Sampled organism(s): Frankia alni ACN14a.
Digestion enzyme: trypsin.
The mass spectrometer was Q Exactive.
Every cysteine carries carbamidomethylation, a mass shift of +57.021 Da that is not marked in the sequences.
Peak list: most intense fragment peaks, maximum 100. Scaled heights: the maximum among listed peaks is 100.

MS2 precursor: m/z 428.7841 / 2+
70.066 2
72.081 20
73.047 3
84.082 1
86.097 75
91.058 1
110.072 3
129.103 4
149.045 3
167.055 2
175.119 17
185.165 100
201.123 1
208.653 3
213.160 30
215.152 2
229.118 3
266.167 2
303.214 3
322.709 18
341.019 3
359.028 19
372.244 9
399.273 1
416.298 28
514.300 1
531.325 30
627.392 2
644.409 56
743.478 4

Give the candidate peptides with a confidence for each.
LVIDLKR, 99%

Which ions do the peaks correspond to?
72.081 -> immonium V; 84.082 -> immonium K-NH3; 86.097 -> immonium L/I; 175.119 -> y1; 185.165 -> a2; 201.123 -> internal ID-CO; 213.160 -> b2; 229.118 -> internal ID; 266.167 -> y4++; 303.214 -> y2; 322.709 -> y5++; 372.244 -> y6++; 399.273 -> y3-NH3; 416.298 -> y3; 514.300 -> y4-NH3; 531.325 -> y4; 644.409 -> y5; 743.478 -> y6